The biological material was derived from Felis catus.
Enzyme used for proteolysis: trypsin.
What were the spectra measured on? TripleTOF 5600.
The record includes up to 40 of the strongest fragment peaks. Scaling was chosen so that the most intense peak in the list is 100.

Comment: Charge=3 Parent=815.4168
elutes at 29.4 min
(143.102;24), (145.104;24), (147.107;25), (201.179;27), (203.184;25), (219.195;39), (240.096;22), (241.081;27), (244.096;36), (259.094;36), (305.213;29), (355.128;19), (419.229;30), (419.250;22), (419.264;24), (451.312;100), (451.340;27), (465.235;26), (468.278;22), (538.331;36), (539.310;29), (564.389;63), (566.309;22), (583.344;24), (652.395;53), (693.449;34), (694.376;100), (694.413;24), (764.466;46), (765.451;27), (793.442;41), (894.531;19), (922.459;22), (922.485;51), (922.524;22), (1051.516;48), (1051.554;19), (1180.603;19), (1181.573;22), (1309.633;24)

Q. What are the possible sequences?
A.
- [iTRAQ8plex]-NFQVEEEEQNEAELK[iTRAQ8plex], 0.99

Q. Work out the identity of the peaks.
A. b3+ 694.376, y1+ 451.312, y2+ 564.389, b5+ 922.485, b6+ 1051.516, y4+ 764.466, b4+ 793.442, a2+ 538.331, y3+ 693.449, intact tag 305.213, a4+ 765.451, b8+ 1309.633, b1+ 419.250, b2+ 566.309

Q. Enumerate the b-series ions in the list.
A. b1, b2, b3, b4, b5, b6 and b8.

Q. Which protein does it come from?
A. UBA domain-containing protein (NUB1, A0ABI7XW73), residues 168 to 182.

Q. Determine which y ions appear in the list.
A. y1, y2, y3 and y4.